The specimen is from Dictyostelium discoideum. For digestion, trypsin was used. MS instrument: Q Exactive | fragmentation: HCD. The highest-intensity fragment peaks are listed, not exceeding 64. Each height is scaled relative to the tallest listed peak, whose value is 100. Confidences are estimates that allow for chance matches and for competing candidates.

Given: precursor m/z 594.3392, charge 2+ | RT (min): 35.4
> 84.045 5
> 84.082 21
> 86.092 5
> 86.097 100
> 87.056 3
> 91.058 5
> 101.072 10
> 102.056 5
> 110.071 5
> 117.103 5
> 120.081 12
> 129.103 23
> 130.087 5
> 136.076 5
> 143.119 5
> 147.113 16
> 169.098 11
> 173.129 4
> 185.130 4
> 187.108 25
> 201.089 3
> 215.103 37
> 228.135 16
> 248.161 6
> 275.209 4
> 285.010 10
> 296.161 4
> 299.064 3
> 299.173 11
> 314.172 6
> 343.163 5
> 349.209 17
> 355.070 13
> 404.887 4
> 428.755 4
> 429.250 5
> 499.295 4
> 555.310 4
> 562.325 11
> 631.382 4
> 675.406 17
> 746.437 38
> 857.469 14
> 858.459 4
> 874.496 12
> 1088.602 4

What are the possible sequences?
{"VDVQAINVTTK": "almost certain"}

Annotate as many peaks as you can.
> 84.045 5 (Imm-Q-NH3)
> 84.082 21 (Imm-K-NH3)
> 86.092 5 (unknown)
> 86.097 100 (Imm-L/I)
> 87.056 3 (Imm-N)
> 91.058 5 (unknown)
> 101.072 10 (Imm-Q)
> 102.056 5 (unknown)
> 110.071 5 (unknown)
> 117.103 5 (unknown)
> 120.081 12 (unknown)
> 129.103 23 (y1-H2O)
> 130.087 5 (y1-NH3)
> 136.076 5 (unknown)
> 143.119 5 (unknown)
> 147.113 16 (y1)
> 169.098 11 (unknown)
> 173.129 4 (unknown)
> 185.130 4 (int. AI)
> 187.108 25 (a2)
> 201.089 3 (unknown)
> 215.103 37 (b2)
> 228.135 16 (int. VQ)
> 248.161 6 (y2)
> 275.209 4 (unknown)
> 285.010 10 (unknown)
> 296.161 4 (b3-H2O)
> 299.064 3 (unknown)
> 299.173 11 (int. VQA)
> 314.172 6 (b3)
> 343.163 5 (int. DVQ)
> 349.209 17 (y3)
> 355.070 13 (unknown)
> 404.887 4 (unknown)
> 428.755 4 (y8-H2O^2+)
> 429.250 5 (unknown)
> 499.295 4 (unknown)
> 555.310 4 (unknown)
> 562.325 11 (y5)
> 631.382 4 (unknown)
> 675.406 17 (y6)
> 746.437 38 (y7)
> 857.469 14 (y8-NH3)
> 858.459 4 (unknown)
> 874.496 12 (y8)
> 1088.602 4 (y10)

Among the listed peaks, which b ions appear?
b2 and b3.

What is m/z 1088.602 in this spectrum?
The signal at m/z 1088.602 is annotated y10: the last 10 residues (DVQAINVTTK), charge 1+.

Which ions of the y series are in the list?
y1, y2, y3, y5, y6, y7, y8 and y10.